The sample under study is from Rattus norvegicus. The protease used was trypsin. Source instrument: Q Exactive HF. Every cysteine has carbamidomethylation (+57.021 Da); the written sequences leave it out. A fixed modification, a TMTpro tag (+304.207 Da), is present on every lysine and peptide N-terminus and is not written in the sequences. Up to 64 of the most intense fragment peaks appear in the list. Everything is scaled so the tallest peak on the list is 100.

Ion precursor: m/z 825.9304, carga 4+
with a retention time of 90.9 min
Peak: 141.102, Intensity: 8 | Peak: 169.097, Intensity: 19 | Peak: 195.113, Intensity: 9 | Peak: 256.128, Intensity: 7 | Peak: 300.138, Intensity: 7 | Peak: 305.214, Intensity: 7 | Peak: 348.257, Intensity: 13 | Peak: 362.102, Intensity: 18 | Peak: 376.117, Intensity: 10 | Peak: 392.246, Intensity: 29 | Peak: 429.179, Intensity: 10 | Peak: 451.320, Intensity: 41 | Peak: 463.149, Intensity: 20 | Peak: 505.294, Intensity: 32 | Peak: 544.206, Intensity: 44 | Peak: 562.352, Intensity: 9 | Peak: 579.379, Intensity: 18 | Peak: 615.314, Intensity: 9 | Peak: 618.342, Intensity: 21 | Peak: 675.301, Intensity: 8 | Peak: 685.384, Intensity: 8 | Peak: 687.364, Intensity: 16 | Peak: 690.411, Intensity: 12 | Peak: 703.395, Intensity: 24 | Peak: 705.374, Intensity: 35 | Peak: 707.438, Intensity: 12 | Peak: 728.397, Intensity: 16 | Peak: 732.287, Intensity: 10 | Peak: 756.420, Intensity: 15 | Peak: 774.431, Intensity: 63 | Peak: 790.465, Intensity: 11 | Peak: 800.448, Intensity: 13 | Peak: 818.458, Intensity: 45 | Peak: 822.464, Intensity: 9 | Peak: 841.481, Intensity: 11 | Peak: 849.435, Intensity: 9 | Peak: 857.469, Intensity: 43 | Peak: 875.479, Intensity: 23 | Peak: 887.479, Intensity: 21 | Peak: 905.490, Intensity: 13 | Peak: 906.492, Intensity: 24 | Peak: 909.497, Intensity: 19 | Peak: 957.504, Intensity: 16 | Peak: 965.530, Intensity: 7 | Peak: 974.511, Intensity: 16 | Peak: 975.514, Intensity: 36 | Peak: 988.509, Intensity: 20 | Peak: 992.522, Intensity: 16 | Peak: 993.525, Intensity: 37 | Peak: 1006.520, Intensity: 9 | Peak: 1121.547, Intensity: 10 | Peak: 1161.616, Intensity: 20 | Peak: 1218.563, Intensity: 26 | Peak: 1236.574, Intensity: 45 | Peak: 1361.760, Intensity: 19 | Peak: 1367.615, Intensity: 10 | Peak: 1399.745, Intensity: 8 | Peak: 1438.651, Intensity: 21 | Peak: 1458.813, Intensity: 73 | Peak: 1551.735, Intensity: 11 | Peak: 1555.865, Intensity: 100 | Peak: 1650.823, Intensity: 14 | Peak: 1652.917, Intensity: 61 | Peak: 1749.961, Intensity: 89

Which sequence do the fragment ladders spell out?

The precursor has m/z 825.9304 and charge 4+, which gives a neutral mass of 3299.692 Da.

We read the y series from the C-terminus, starting from water plus a proton (19.018):
y1 451.320: +432.302 = K(+304.21)
y2 579.379: +128.059 = Q
y3 707.438: +128.059 = Q
y4 822.464: +115.026 = D
y5 909.497: +87.033 = S
y? 1361.760: +452.263 = residues not identified by this step
y? 1458.813: +97.053 = P
y? 1555.865: +97.052 = P
y? 1652.917: +97.052 = P
y? 1749.961: +97.044 = P
From the final y ion to the full peptide (MH+): 1550.74 = residues not identified by this step

Beginning at a proton (1.007), read the b ions from the N-terminus:
b2 505.294: +504.287 = possibly A + E, after taking off the terminal +304.21 (order not shown)
b4 703.395: +198.101 = possibly P + T (order not shown)
b5 774.431: +71.036 = A
b6 875.479: +101.048 = T
b7 1006.520: +131.041 = M
b8 1121.547: +115.027 = D
b9 1236.574: +115.027 = D
b10 1367.615: +131.041 = M
b11 1438.651: +71.036 = A
b12 1551.735: +113.084 = L/I

Sequence with mass gaps: <504.287><198.101>ATMDDMALPPPP<452.263>SDQQK. L is written for L/I.

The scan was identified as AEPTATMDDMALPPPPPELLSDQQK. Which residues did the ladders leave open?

The gap of 504.287 is (tmtpro)-AE, calculated 504.287.
The gap of 198.101 is PT, calculated 198.100.
The gap of 452.263 is PELL, calculated 452.263.
Calculated mass 3299.691 Da; observed 3299.692 Da.

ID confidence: 99%
Peak identities: 1555.865 -> y11, 1749.961 -> y13, 1458.813 -> y10, 774.431 -> b5, 1652.917 -> y12, 1236.574 -> b9, 857.469 -> b6-H2O, 451.320 -> y1, 505.294 -> b2, 1218.563 -> b9-H2O, 703.395 -> b4, 875.479 -> b6, 1438.651 -> b11, 988.509 -> b7-H2O, 463.149 -> int. TMDD, 1361.760 -> y9, 909.497 -> y5, 362.102 -> int. MDD, 579.379 -> y2, 756.420 -> b5-H2O, 348.257 -> a1, 707.438 -> y3, 690.411 -> y3-NH3, 1551.735 -> b12, 1121.547 -> b8, 1367.615 -> b10, 1006.520 -> b7, 615.314 -> int. PPPPPE, 195.113 -> int. PP, 562.352 -> y2-NH3, 822.464 -> y4, 685.384 -> b4-H2O, 305.214 -> tag ion